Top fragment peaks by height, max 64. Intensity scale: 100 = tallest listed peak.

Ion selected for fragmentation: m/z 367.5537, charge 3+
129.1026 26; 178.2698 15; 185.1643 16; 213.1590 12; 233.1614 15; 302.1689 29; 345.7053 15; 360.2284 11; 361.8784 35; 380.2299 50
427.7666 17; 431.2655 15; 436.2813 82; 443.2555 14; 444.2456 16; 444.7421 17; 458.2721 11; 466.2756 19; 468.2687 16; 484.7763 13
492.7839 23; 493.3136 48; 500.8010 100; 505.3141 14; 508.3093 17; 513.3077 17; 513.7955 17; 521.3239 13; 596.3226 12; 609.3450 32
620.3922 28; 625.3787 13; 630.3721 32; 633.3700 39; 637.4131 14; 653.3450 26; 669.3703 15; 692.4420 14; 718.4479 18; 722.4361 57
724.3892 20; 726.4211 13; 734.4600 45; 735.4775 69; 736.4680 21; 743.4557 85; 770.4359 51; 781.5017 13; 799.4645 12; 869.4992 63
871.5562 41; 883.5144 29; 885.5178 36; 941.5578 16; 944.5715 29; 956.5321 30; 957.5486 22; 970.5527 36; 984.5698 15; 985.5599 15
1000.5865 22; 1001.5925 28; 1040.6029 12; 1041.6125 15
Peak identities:
mz,ion
233.1614,c2
361.8784,p-NH3+++
380.2299,c3
427.7666,b7++
436.2813,c7++
458.2721,b4-H2O
493.3136,c4
500.8010,c8++
596.3226,b5-NH3
609.3450,z5
630.3721,c5
722.4361,z6
726.4211,b6
743.4557,c6
869.4992,z7
871.5562,c7
885.5178,y7
956.5321,z8
1000.5865,c8
Proposed peptide: KSFIHIKEV (almost certain)
PTMs: none
Chemical formula: C52H85N13O13
Mass error: +0.3 ppm
Cleavages seen: 8 of 8
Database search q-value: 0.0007
From protein: Dedicator of cytokinesis protein 2 (DOCK2, Q92608)
Protein positions: 61-69
Protein's organism: Homo sapiens
Order not fixed by the main ion series: none

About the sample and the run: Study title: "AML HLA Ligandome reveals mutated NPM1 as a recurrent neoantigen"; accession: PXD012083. The biological material was derived from Homo sapiens. Conditions of this sample: clinical group: acute myeloid leukemia; extract: HLA-bound peptides (immunoprecipitation). Measurement was carried out with no protease digestion. Precursors were fragmented using EThcD.